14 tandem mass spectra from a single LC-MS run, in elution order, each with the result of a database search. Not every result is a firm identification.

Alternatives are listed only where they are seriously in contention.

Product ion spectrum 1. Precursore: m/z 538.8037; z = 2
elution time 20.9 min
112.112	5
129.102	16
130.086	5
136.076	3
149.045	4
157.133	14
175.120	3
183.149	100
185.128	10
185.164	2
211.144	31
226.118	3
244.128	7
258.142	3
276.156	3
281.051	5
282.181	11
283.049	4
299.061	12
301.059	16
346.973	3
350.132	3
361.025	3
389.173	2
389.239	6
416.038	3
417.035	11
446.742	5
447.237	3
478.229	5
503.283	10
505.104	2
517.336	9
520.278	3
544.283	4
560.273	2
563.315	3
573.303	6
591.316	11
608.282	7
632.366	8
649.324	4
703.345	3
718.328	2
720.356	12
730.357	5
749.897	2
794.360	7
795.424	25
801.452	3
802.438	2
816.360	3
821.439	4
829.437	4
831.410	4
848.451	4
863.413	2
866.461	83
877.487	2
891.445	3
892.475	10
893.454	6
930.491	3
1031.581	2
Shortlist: unassigned
Precursor neutral mass: 1075.593 Da

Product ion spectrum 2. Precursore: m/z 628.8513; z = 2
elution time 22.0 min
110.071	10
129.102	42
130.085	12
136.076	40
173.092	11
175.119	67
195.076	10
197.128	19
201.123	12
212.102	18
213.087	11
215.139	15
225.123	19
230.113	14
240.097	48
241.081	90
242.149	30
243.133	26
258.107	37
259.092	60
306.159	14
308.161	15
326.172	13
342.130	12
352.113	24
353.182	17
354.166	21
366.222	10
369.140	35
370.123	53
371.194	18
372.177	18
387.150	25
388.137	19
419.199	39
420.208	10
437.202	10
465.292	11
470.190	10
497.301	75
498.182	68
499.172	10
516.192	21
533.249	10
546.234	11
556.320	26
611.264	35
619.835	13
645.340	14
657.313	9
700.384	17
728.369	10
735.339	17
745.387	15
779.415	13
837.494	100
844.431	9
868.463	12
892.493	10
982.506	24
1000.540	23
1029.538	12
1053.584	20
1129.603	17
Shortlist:
  FDRPALPANVR at M+1 | 0.99
PTMs: none
Precursor neutral mass: 1255.688 Da (M+1 peak)
Ions assigned:
110.071	10 ?
129.102	42 ?
130.085	12 ?
136.076	40 ?
173.092	11 ?
175.119	67 y1+
195.076	10 ?
197.128	19 ?
201.123	12 ?
212.102	18 ?
213.087	11 ?
215.139	15 ?
225.123	19 ?
230.113	14 ?
240.097	48 ?
241.081	90 ?
242.149	30 ?
243.133	26 ?
258.107	37 ?
259.092	60 ?
306.159	14 ?
308.161	15 ?
326.172	13 ?
342.130	12 ?
352.113	24 ?
353.182	17 ?
354.166	21 ?
366.222	10 ?
369.140	35 ?
370.123	53 ?
371.194	18 ?
372.177	18 ?
387.150	25 ?
388.137	19 ?
419.199	39 b3+
420.208	10 ?
437.202	10 ?
465.292	11 ?
470.190	10 ?
497.301	75 y9++
498.182	68 ?
499.172	10 ?
516.192	21 ?
533.249	10 ?
546.234	11 ?
556.320	26 y5+
611.264	35 ?
619.835	13 prec-NH3++
645.340	14 ?
657.313	9 ?
700.384	17 b6+
728.369	10 ?
735.339	17 ?
745.387	15 ?
779.415	13 b7-H2O+
837.494	100 y8+
844.431	9 ?
868.463	12 b8+
892.493	10 ?
982.506	24 b9+
1000.540	23 ?
1029.538	12 ?
1053.584	20 ?
1129.603	17 ?

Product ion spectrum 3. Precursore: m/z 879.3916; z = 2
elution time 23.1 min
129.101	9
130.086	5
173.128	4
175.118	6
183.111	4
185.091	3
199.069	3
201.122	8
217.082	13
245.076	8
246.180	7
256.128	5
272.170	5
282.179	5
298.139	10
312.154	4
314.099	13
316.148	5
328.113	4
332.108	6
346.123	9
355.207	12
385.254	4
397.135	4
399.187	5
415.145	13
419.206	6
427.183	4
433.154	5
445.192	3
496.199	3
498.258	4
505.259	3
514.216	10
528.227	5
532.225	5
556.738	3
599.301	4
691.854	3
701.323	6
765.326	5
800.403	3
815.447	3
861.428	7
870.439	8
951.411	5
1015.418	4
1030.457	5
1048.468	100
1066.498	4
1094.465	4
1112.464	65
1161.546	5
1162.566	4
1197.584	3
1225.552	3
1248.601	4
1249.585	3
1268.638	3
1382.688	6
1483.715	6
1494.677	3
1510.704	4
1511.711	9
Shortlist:
  VTDESIPSYSGSDM[+15.9949]PR at M+1 | 0.99
PTMs: oxidation on M14
Precursor neutral mass: 1756.769 Da (M+1 peak)
Ions assigned:
129.101	9 ?
130.086	5 ?
173.128	4 a2+
175.118	6 y1+
183.111	4 b2-H2O+
185.091	3 ?
199.069	3 ?
201.122	8 b2+
217.082	13 ?
245.076	8 ?
246.180	7 ?
256.128	5 ?
272.170	5 y2+
282.179	5 ?
298.139	10 b3-H2O+
312.154	4 ?
314.099	13 internal-DES-H2O
316.148	5 b3+
328.113	4 internal-TDE-H2O
332.108	6 internal-DES
346.123	9 internal-TDE
355.207	12 y3-CH4SO+
385.254	4 ?
397.135	4 ?
399.187	5 ?
415.145	13 ?
419.206	6 y3+
427.183	4 b4-H2O+
433.154	5 internal-TDES
445.192	3 b4+
496.199	3 ?
498.258	4 ?
505.259	3 ?
514.216	10 b5-H2O+
528.227	5 ?
532.225	5 b5+
556.738	3 y10++
599.301	4 ?
691.854	3 ?
701.323	6 y7-CH4SO+
765.326	5 y7+
800.403	3 ?
815.447	3 ?
861.428	7 ?
870.439	8 ?
951.411	5 y9-CH4SO+
1015.418	4 y9+
1030.457	5 ?
1048.468	100 y10-CH4SO+
1066.498	4 ?
1094.465	4 y10-H2O+
1112.464	65 y10+
1161.546	5 y11-CH4SO+
1162.566	4 ?
1197.584	3 ?
1225.552	3 y11+
1248.601	4 ?
1249.585	3 ?
1268.638	3 ?
1382.688	6 ?
1483.715	6 ?
1494.677	3 ?
1510.704	4 ?
1511.711	9 ?

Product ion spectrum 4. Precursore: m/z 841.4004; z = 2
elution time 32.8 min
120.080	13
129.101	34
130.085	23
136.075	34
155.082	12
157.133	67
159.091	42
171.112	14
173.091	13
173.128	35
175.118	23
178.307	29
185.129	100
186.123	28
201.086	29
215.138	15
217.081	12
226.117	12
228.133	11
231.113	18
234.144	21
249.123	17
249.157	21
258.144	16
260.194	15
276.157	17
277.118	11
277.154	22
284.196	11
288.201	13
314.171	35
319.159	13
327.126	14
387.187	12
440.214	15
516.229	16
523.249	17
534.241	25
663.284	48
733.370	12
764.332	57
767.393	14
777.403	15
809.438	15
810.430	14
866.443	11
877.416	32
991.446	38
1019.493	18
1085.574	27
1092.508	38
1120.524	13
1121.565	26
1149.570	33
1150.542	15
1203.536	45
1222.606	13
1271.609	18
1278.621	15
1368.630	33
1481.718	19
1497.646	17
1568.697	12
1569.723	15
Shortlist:
  IAEFT[+27.9949]TNLTEEEEK | 0.90
PTMs: formylation on T5
Precursor neutral mass: 1680.786 Da
Ions assigned:
120.080	13 immonium F
129.101	34 y1-H2O+
130.085	23 y1-NH3+
136.075	34 ?
155.082	12 ?
157.133	67 a2+
159.091	42 ?
171.112	14 ?
173.091	13 internal-AE-CO
173.128	35 ?
175.118	23 ?
178.307	29 ?
185.129	100 b2+
186.123	28 ?
201.086	29 internal-AE
215.138	15 internal-LT
217.081	12 ?
226.117	12 ?
228.133	11 internal-NL
231.113	18 ?
234.144	21 ?
249.123	17 internal-EF-CO
249.157	21 ?
258.144	16 y2-H2O+
260.194	15 ?
276.157	17 y2+
277.118	11 internal-EF
277.154	22 ?
284.196	11 ?
288.201	13 ?
314.171	35 b3+
319.159	13 ?
327.126	14 ?
387.187	12 y3-H2O+
440.214	15 ?
516.229	16 y4-H2O+
523.249	17 ?
534.241	25 y4+
663.284	48 y5+
733.370	12 ?
764.332	57 y6+
767.393	14 ?
777.403	15 ?
809.438	15 ?
810.430	14 ?
866.443	11 ?
877.416	32 y7+
991.446	38 ?
1019.493	18 ?
1085.574	27 ?
1092.508	38 y9+
1120.524	13 ?
1121.565	26 ?
1149.570	33 ?
1150.542	15 ?
1203.536	45 y10-H2O+
1222.606	13 ?
1271.609	18 ?
1278.621	15 ?
1368.630	33 y11+
1481.718	19 ?
1497.646	17 y12+
1568.697	12 y13+
1569.723	15 ?

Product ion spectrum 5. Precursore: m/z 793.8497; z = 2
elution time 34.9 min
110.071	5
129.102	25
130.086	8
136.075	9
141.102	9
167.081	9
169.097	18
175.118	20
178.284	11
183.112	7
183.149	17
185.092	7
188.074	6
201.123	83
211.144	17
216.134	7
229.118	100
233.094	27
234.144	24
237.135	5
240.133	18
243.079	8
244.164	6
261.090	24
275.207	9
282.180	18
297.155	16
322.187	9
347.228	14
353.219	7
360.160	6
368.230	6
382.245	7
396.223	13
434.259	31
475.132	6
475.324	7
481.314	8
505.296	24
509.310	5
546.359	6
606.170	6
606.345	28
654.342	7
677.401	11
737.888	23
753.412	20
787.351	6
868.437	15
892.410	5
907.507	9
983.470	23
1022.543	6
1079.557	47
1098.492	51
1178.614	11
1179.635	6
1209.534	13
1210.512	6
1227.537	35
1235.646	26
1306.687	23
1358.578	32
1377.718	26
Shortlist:
  VEMEDDDFTASLSK | 0.99
PTMs: none
Precursor neutral mass: 1585.685 Da
Termini: one end was not made by the enzyme
Ions assigned:
110.071	5 ?
129.102	25 y1-H2O+
130.086	8 y1-NH3+
136.075	9 ?
141.102	9 ?
167.081	9 ?
169.097	18 ?
175.118	20 ?
178.284	11 ?
183.112	7 ?
183.149	17 ?
185.092	7 ?
188.074	6 ?
201.123	83 a2+
211.144	17 ?
216.134	7 y2-H2O+
229.118	100 b2+
233.094	27 internal-EM-CO
234.144	24 y2+
237.135	5 ?
240.133	18 ?
243.079	8 internal-EM-H2O
244.164	6 ?
261.090	24 internal-EM
275.207	9 ?
282.180	18 ?
297.155	16 ?
322.187	9 ?
347.228	14 y3+
353.219	7 ?
360.160	6 b3+
368.230	6 ?
382.245	7 ?
396.223	13 ?
434.259	31 y4+
475.132	6 internal-EDDD
475.324	7 ?
481.314	8 ?
505.296	24 y5+
509.310	5 ?
546.359	6 ?
606.170	6 ?
606.345	28 y6+
654.342	7 ?
677.401	11 ?
737.888	23 ?
753.412	20 y7+
787.351	6 ?
868.437	15 y8+
892.410	5 ?
907.507	9 ?
983.470	23 y9+
1022.543	6 ?
1079.557	47 ?
1098.492	51 y10+
1178.614	11 ?
1179.635	6 ?
1209.534	13 y11-H2O+
1210.512	6 y11-NH3+
1227.537	35 y11+
1235.646	26 ?
1306.687	23 ?
1358.578	32 y12+
1377.718	26 ?

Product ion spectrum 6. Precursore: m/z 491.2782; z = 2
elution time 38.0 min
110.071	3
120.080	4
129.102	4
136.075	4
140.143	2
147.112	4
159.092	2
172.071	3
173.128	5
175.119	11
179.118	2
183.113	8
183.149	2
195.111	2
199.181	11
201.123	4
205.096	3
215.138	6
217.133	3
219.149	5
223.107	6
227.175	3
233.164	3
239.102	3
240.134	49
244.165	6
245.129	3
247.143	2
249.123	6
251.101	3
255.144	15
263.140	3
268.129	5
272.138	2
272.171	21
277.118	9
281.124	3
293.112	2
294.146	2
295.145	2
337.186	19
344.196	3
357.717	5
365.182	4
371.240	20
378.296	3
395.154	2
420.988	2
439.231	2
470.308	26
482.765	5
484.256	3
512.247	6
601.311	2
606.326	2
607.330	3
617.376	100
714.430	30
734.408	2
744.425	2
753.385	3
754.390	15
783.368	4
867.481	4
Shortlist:
  GD[-18.0106]LPFVVPR | 0.85
PTMs: dehydration on D2
Precursor neutral mass: 980.542 Da
Ions assigned:
110.071	3 ?
120.080	4 immonium F
129.102	4 ?
136.075	4 ?
140.143	2 ?
147.112	4 ?
159.092	2 ?
172.071	3 ?
173.128	5 ?
175.119	11 y1+
179.118	2 ?
183.113	8 ?
183.149	2 ?
195.111	2 ?
199.181	11 ?
201.123	4 ?
205.096	3 ?
215.138	6 ?
217.133	3 internal-PF-CO
219.149	5 internal-FV-CO
223.107	6 ?
227.175	3 ?
233.164	3 ?
239.102	3 ?
240.134	49 a3+
244.165	6 ?
245.129	3 internal-PF
247.143	2 internal-FV
249.123	6 ?
251.101	3 ?
255.144	15 y2-NH3+
263.140	3 ?
268.129	5 b3+
272.138	2 ?
272.171	21 y2+
277.118	9 ?
281.124	3 ?
293.112	2 ?
294.146	2 ?
295.145	2 ?
337.186	19 a4+
344.196	3 internal-PFV
357.717	5 y6++
365.182	4 b4+
371.240	20 y3+
378.296	3 ?
395.154	2 ?
420.988	2 ?
439.231	2 ?
470.308	26 y4+
482.765	5 prec-NH3++
484.256	3 a5+
512.247	6 b5+
601.311	2 ?
606.326	2 ?
607.330	3 ?
617.376	100 y5+
714.430	30 y6+
734.408	2 ?
744.425	2 ?
753.385	3 ?
754.390	15 ?
783.368	4 ?
867.481	4 ?

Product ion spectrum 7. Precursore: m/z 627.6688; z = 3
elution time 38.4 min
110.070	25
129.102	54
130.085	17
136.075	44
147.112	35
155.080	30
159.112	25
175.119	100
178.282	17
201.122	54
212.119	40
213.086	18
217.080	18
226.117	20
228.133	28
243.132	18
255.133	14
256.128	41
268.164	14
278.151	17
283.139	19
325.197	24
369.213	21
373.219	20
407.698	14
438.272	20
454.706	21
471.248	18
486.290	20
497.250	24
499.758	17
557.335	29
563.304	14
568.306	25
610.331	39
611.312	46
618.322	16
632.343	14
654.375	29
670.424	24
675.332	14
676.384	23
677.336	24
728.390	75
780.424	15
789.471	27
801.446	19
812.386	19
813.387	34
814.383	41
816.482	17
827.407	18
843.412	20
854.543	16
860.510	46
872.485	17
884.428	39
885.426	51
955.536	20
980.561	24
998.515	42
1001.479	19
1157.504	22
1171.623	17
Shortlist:
  KNGGLGHM[+15.9949]N[-17.0265]IALLSDLTK | 0.25
  KN[-17.0265]GGLGHM[+15.9949]NIALLSDLTK | 0.05
Precursor neutral mass: 1879.985 Da
Ions assigned (first sequence):
110.070	25 immonium H
129.102	54 y1-H2O+
130.085	17 y1-NH3+
136.075	44 ?
147.112	35 y1+
155.080	30 ?
159.112	25 ?
175.119	100 ?
178.282	17 ?
201.122	54 ?
212.119	40 ?
213.086	18 ?
217.080	18 ?
226.117	20 b2-NH3+
228.133	28 ?
243.132	18 ?
255.133	14 ?
256.128	41 ?
268.164	14 ?
278.151	17 ?
283.139	19 b3-NH3+
325.197	24 ?
369.213	21 ?
373.219	20 ?
407.698	14 ?
438.272	20 ?
454.706	21 b9++
471.248	18 ?
486.290	20 ?
497.250	24 ?
499.758	17 ?
557.335	29 ?
563.304	14 y5+
568.306	25 ?
610.331	39 ?
611.312	46 ?
618.322	16 ?
632.343	14 ?
654.375	29 ?
670.424	24 ?
675.332	14 ?
676.384	23 y6+
677.336	24 ?
728.390	75 ?
780.424	15 ?
789.471	27 y7+
801.446	19 ?
812.386	19 ?
813.387	34 ?
814.383	41 ?
816.482	17 ?
827.407	18 ?
843.412	20 ?
854.543	16 ?
860.510	46 y8+
872.485	17 ?
884.428	39 ?
885.426	51 ?
955.536	20 ?
980.561	24 ?
998.515	42 ?
1001.479	19 ?
1157.504	22 ?
1171.623	17 ?

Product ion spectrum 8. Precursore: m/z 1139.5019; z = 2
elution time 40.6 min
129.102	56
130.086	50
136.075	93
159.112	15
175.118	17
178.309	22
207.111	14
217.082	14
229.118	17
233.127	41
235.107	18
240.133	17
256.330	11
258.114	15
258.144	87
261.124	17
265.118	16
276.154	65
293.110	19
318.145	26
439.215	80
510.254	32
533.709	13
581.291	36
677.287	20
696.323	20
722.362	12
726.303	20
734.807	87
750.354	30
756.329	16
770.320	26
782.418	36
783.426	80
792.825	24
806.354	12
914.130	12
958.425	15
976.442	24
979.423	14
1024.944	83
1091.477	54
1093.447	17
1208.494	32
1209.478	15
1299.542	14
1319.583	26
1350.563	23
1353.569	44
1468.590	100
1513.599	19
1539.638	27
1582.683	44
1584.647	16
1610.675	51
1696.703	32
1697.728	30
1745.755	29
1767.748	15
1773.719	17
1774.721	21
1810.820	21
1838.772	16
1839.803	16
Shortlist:
  IDPYGFERPEDFDDAAYEK at M+1 | 0.90
PTMs: none
Precursor neutral mass: 2276.989 Da (M+1 peak)
Ions assigned:
129.102	56 y1-H2O+
130.086	50 y1-NH3+
136.075	93 immonium Y
159.112	15 ?
175.118	17 ?
178.309	22 ?
207.111	14 ?
217.082	14 ?
229.118	17 b2+
233.127	41 ?
235.107	18 ?
240.133	17 ?
256.330	11 ?
258.114	15 ?
258.144	87 y2-H2O+
261.124	17 ?
265.118	16 ?
276.154	65 y2+
293.110	19 ?
318.145	26 internal-PYG
439.215	80 y3+
510.254	32 y4+
533.709	13 ?
581.291	36 y5+
677.287	20 ?
696.323	20 y6+
722.362	12 ?
726.303	20 ?
734.807	87 ?
750.354	30 internal-PYGFER
756.329	16 ?
770.320	26 ?
782.418	36 ?
783.426	80 ?
792.825	24 ?
806.354	12 ?
914.130	12 ?
958.425	15 y8+
976.442	24 ?
979.423	14 ?
1024.944	83 y17++
1091.477	54 ?
1093.447	17 ?
1208.494	32 ?
1209.478	15 ?
1299.542	14 y11+
1319.583	26 b11+
1350.563	23 ?
1353.569	44 ?
1468.590	100 ?
1513.599	19 ?
1539.638	27 ?
1582.683	44 ?
1584.647	16 ?
1610.675	51 ?
1696.703	32 b14+
1697.728	30 ?
1745.755	29 ?
1767.748	15 b15+
1773.719	17 ?
1774.721	21 ?
1810.820	21 ?
1838.772	16 b16+
1839.803	16 ?

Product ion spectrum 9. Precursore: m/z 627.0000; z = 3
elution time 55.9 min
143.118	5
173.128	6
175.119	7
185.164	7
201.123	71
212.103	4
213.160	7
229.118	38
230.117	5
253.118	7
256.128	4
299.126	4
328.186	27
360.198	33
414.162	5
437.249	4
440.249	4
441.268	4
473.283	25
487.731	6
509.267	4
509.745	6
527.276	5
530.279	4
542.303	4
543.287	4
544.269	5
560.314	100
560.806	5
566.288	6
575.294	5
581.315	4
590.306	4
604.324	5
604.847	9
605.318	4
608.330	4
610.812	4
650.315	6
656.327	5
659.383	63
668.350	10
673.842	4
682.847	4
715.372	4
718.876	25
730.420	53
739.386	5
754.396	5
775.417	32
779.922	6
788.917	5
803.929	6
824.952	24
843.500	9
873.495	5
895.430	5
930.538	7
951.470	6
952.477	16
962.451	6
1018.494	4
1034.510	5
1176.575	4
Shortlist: unidentified
Precursor neutral mass: 1877.978 Da

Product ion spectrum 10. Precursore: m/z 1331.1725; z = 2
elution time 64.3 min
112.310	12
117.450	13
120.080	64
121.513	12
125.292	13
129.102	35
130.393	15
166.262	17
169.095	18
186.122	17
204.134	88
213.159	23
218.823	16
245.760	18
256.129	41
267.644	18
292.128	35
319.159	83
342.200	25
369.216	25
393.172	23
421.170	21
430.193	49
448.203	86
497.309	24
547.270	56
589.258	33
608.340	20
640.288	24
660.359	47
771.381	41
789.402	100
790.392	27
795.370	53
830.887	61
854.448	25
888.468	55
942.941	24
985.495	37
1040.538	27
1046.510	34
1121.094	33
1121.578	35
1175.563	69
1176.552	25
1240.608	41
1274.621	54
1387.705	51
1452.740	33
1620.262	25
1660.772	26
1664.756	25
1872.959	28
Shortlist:
  SGFEPASLKEEVGEEAIVELVEN[+0.9840]GK | 0.90
PTMs: deamidation on N23
Precursor neutral mass: 2660.330 Da
Ions assigned:
112.310	12 ?
117.450	13 ?
120.080	64 immonium F
121.513	12 ?
125.292	13 ?
129.102	35 y1-H2O+
130.393	15 ?
166.262	17 ?
169.095	18 internal-PA
186.122	17 y2-H2O+
204.134	88 y2+
213.159	23 internal-IV
218.823	16 ?
245.760	18 ?
256.129	41 internal-PAS
267.644	18 ?
292.128	35 b3+
319.159	83 y3+
342.200	25 internal-IVE
369.216	25 internal-PASL
393.172	23 ?
421.170	21 b4+
430.193	49 y4-H2O+
448.203	86 y4+
497.309	24 internal-PASLK
547.270	56 y5+
589.258	33 b6+
608.340	20 ?
640.288	24 ?
660.359	47 y6+
771.381	41 b8-H2O+
789.402	100 y7+
790.392	27 ?
795.370	53 b15++
830.887	61 b16++
854.448	25 ?
888.468	55 y8+
942.941	24 ?
985.495	37 ?
1040.538	27 ?
1046.510	34 b10+
1121.094	33 y21++
1121.578	35 ?
1175.563	69 b11+
1176.552	25 ?
1240.608	41 ?
1274.621	54 b12+
1387.705	51 y13+
1452.740	33 ?
1620.262	25 ?
1660.772	26 b16+
1664.756	25 ?
1872.959	28 b18+

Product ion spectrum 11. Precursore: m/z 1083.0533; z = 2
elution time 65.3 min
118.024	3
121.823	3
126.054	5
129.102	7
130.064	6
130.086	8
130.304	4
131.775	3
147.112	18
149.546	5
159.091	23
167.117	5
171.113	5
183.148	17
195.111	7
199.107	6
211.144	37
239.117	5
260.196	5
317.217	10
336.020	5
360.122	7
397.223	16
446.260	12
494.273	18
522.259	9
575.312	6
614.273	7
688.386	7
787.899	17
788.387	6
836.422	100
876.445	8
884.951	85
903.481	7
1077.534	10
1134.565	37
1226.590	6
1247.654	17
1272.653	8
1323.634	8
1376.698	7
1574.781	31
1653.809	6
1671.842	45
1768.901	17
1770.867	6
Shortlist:
  [+26.0157]-IAWPPPTELGSSGSALEEGIK | 0.80
Precursor neutral mass: 2164.092 Da
Ions assigned:
118.024	3 ?
121.823	3 ?
126.054	5 ?
129.102	7 y1-H2O+
130.064	6 ?
130.086	8 y1-NH3+
130.304	4 ?
131.775	3 ?
147.112	18 y1+
149.546	5 ?
159.091	23 immonium W
167.117	5 internal-PP-CO
171.113	5 internal-LG
183.148	17 a2+
195.111	7 internal-PP
199.107	6 internal-PT
211.144	37 b2+
239.117	5 ?
260.196	5 y2+
317.217	10 y3+
336.020	5 ?
360.122	7 ?
397.223	16 b3+
446.260	12 y4+
494.273	18 b4+
522.259	9 internal-PPPTE
575.312	6 y5+
614.273	7 ?
688.386	7 b6+
787.899	17 y16++
788.387	6 ?
836.422	100 y17++
876.445	8 y18-NH3++
884.951	85 y18++
903.481	7 y9+
1077.534	10 y11+
1134.565	37 y12+
1226.590	6 ?
1247.654	17 y13+
1272.653	8 ?
1323.634	8 ?
1376.698	7 y14+
1574.781	31 y16+
1653.809	6 y17-H2O+
1671.842	45 y17+
1768.901	17 y18+
1770.867	6 ?

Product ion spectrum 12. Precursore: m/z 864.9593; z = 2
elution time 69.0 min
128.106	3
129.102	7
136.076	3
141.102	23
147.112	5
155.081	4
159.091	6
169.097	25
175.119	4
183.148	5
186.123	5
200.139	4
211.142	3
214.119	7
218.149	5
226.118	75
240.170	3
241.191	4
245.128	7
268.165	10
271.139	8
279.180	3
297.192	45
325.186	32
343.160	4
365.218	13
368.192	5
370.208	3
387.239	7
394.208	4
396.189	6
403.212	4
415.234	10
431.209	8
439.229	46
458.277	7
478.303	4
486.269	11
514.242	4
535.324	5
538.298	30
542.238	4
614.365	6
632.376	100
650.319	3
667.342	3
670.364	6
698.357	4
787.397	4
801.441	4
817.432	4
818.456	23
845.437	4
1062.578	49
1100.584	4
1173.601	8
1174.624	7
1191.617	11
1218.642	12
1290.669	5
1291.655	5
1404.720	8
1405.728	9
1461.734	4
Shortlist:
  [+26.0157]-AAGVNVEPFWPGLFAK | 0.90
PTMs: an acetaldehyde adduct on the N-terminus
Precursor neutral mass: 1727.904 Da
Ions assigned:
128.106	3 ?
129.102	7 y1-H2O+
136.076	3 ?
141.102	23 a2+
147.112	5 y1+
155.081	4 internal-PG
159.091	6 immonium W
169.097	25 b2+
175.119	4 ?
183.148	5 ?
186.123	5 internal-VN-CO
200.139	4 y2-H2O+
211.142	3 ?
214.119	7 internal-VN
218.149	5 y2+
226.118	75 b3+
240.170	3 ?
241.191	4 ?
245.128	7 internal-PF
268.165	10 internal-PGL
271.139	8 internal-GVN
279.180	3 ?
297.192	45 a4+
325.186	32 b4+
343.160	4 internal-NVE
365.218	13 y3+
368.192	5 ?
370.208	3 internal-GVNV
387.239	7 ?
394.208	4 ?
396.189	6 ?
403.212	4 ?
415.234	10 internal-PGLF
431.209	8 internal-PFW
439.229	46 b5+
458.277	7 ?
478.303	4 y4+
486.269	11 internal-PGLFA
514.242	4 ?
535.324	5 y5+
538.298	30 b6+
542.238	4 ?
614.365	6 ?
632.376	100 y6+
650.319	3 b7-NH3+
667.342	3 b7+
670.364	6 ?
698.357	4 ?
787.397	4 ?
801.441	4 ?
817.432	4 ?
818.456	23 y7+
845.437	4 ?
1062.578	49 y9+
1100.584	4 ?
1173.601	8 y10-H2O+
1174.624	7 ?
1191.617	11 y10+
1218.642	12 ?
1290.669	5 y11+
1291.655	5 ?
1404.720	8 y12+
1405.728	9 y12+ isotope
1461.734	4 ?

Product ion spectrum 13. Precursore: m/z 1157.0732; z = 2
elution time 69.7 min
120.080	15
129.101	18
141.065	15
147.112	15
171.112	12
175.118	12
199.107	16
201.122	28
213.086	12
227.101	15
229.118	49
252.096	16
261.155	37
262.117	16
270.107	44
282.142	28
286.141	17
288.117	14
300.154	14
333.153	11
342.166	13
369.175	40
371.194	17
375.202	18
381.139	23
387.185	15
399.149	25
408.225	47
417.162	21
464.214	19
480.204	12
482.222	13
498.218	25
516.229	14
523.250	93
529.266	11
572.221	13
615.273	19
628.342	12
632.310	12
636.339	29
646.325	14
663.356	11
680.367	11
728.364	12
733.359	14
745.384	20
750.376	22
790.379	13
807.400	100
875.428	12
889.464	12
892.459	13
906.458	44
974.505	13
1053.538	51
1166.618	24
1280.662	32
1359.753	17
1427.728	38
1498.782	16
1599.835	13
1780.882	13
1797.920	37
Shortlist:
  VEGTEPTTAFNLFVGNLN[+0.9840]FNK | 0.99
PTMs: deamidation on N18
Precursor neutral mass: 2312.132 Da
Ions assigned:
120.080	15 immonium F
129.101	18 y1-H2O+
141.065	15 ?
147.112	15 y1+
171.112	12 internal-PT-CO
175.118	12 ?
199.107	16 internal-PT
201.122	28 a2+
213.086	12 ?
227.101	15 internal-EP
229.118	49 b2+
252.096	16 ?
261.155	37 y2+
262.117	16 internal-FN
270.107	44 internal-EGT-H2O
282.142	28 internal-PTT-H2O
286.141	17 b3+
288.117	14 internal-EGT
300.154	14 internal-PTT
333.153	11 internal-AFN
342.166	13 ?
369.175	40 b4-H2O+
371.194	17 internal-PTTA
375.202	18 internal-FNL
381.139	23 ?
387.185	15 b4+
399.149	25 ?
408.225	47 y3+
417.162	21 internal-EGTE
464.214	19 ?
480.204	12 ?
482.222	13 ?
498.218	25 b5-H2O+
516.229	14 b5+
523.250	93 y4+
529.266	11 ?
572.221	13 ?
615.273	19 ?
628.342	12 ?
632.310	12 y11-NH3++
636.339	29 y5+
646.325	14 ?
663.356	11 ?
680.367	11 ?
728.364	12 ?
733.359	14 y6-NH3+
745.384	20 ?
750.376	22 y6+
790.379	13 y7-NH3+
807.400	100 y7+
875.428	12 ?
889.464	12 ?
892.459	13 ?
906.458	44 y8+
974.505	13 ?
1053.538	51 y9+
1166.618	24 y10+
1280.662	32 y11+
1359.753	17 ?
1427.728	38 y12+
1498.782	16 y13+
1599.835	13 y14+
1780.882	13 y16-NH3+
1797.920	37 y16+

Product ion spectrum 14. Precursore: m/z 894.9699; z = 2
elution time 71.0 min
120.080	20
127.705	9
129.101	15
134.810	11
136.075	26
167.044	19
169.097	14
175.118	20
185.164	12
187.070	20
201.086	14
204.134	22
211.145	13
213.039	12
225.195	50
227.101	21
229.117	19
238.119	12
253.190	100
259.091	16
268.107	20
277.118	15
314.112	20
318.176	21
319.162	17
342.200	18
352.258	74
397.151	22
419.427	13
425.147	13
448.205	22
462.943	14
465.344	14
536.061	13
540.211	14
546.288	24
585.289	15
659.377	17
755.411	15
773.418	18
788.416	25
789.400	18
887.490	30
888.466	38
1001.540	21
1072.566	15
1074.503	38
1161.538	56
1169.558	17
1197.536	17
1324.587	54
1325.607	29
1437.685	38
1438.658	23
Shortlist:
  [+26.0157]-LLVLYSGEDDELLQR | 0.80
Precursor neutral mass: 1787.925 Da
Ions assigned:
120.080	20 ?
127.705	9 ?
129.101	15 ?
134.810	11 ?
136.075	26 immonium Y
167.044	19 ?
169.097	14 ?
175.118	20 y1+
185.164	12 ?
187.070	20 ?
201.086	14 ?
204.134	22 ?
211.145	13 ?
213.039	12 ?
225.195	50 a2+
227.101	21 ?
229.117	19 ?
238.119	12 ?
253.190	100 b2+
259.091	16 ?
268.107	20 ?
277.118	15 ?
314.112	20 ?
318.176	21 ?
319.162	17 ?
342.200	18 ?
352.258	74 b3+
397.151	22 ?
419.427	13 ?
425.147	13 ?
448.205	22 ?
462.943	14 ?
465.344	14 b4+
536.061	13 ?
540.211	14 ?
546.288	24 ?
585.289	15 ?
659.377	17 ?
755.411	15 y6-H2O+
773.418	18 y6+
788.416	25 ?
789.400	18 ?
887.490	30 ?
888.466	38 ?
1001.540	21 ?
1072.566	15 ?
1074.503	38 y9+
1161.538	56 y10+
1169.558	17 ?
1197.536	17 ?
1324.587	54 y11+
1325.607	29 ?
1437.685	38 y12+
1438.658	23 ?

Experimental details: enzyme=trypsin. The spectra come from Orbitrap Fusion Lumos, and fragmentation was by HCD.